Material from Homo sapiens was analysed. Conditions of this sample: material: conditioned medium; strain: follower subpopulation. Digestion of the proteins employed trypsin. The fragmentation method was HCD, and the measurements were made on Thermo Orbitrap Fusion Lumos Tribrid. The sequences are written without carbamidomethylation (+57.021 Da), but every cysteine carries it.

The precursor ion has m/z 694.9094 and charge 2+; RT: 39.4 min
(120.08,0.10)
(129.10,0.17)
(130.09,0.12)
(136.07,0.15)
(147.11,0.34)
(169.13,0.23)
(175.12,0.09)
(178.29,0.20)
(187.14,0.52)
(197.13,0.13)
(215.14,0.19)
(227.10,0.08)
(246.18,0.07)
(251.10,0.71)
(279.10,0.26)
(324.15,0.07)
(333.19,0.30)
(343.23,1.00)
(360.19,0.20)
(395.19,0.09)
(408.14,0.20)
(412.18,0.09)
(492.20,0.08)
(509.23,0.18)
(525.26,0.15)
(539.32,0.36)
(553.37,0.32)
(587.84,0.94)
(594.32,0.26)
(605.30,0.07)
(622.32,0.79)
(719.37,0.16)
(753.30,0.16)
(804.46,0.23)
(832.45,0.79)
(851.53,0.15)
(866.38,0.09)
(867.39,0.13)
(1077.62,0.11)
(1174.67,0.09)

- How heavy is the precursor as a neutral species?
  1387.804 Da, calculated as (m/z − 1.00728) × 2.

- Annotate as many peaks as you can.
  343.23 -> y3 | 587.84 -> y11^2 | 622.32 -> int. PPEANI | 187.14 -> a2 | 539.32 -> y10^2 | 147.11 -> y1 | 553.37 -> y5 | 215.14 -> b2 | 509.23 -> int. PPEAN | 129.10 -> y1-H2O | 851.53 -> y8 | 525.26 -> int. PEANI | 197.13 -> b2-H2O | 130.09 -> y1-NH3 | 1077.62 -> y10 | 412.18 -> int. PEAN | 395.19 -> int. PPEA | 1174.67 -> y11 | 227.10 -> int. PE | 246.18 -> y2 | 324.15 -> int. PPE

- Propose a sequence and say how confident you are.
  {"TIPPEANIPIPVK": "near certain"}

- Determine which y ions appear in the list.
  y1, y2, y3, y5, y8, y10 and y11.

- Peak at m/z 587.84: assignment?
  The peak at m/z 587.84 is the ion y11^2, which here means the last 11 residues (PPEANIPIPVK), charge 2+.

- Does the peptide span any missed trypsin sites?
  None present.

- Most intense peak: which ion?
  Peak at m/z 343.23, assigned y3: the last 3 residues (PVK), charge 1+.